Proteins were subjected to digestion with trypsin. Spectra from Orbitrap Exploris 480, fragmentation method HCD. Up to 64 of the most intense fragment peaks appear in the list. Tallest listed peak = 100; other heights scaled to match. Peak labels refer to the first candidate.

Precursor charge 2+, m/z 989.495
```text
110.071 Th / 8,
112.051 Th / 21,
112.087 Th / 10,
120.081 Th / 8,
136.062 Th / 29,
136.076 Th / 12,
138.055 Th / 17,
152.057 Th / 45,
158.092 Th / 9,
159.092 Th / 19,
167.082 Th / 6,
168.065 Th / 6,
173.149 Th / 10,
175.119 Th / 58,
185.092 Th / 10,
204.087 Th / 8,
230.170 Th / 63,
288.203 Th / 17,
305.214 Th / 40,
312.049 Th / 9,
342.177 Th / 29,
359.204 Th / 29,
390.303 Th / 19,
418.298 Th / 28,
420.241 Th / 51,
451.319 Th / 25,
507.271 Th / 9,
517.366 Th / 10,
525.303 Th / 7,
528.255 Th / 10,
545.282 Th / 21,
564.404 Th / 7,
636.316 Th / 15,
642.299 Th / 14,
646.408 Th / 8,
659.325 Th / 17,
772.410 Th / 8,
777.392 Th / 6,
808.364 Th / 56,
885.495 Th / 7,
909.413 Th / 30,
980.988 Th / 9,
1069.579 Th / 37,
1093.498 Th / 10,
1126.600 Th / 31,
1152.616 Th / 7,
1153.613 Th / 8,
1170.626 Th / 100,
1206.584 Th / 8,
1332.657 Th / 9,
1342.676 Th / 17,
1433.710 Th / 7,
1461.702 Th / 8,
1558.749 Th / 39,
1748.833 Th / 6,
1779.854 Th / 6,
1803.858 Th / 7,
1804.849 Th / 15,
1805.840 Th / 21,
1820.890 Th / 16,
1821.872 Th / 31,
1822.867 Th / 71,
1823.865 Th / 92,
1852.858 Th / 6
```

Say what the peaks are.
mz,ion
1170.626,y10
175.119,y1
808.364,b5
420.241,b1
305.214,cleaved tag
1558.749,y14
1069.579,y9
909.413,b6
342.177,y3-NH3
359.204,y3
545.282,y4
1805.840,b14 2nd isotope
159.092,immonium W
1342.676,y12
659.325,y5
636.316,b3
1804.849,b14 isotope
642.299,y5-NH3
528.255,y4-NH3
185.092,internal-PS
112.087,immonium R-NH3
1093.498,b8
158.092,y1-NH3
507.271,b2
980.988,p-NH3++
772.410,y6
1153.613,y10-H2O isotope
1206.584,b9
1433.710,b11
1152.616,y10-H2O
885.495,y7
1803.858,b14
525.303,internal-PSLIN
167.082,internal-PS-H2O

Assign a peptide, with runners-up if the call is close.
  [+304.2071]-DSEGDTPSLINWPSR	99%

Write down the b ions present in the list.
b1, b2, b3, b5, b6, b8, b9, b11 and b14.

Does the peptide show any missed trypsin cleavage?
None.

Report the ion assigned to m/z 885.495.
The peak at m/z 885.495 belongs to y7, i.e. the last 7 residues (LINWPSR), charge 1+.

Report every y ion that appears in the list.
y1, y3, y4, y5, y6, y7, y9, y10, y12 and y14.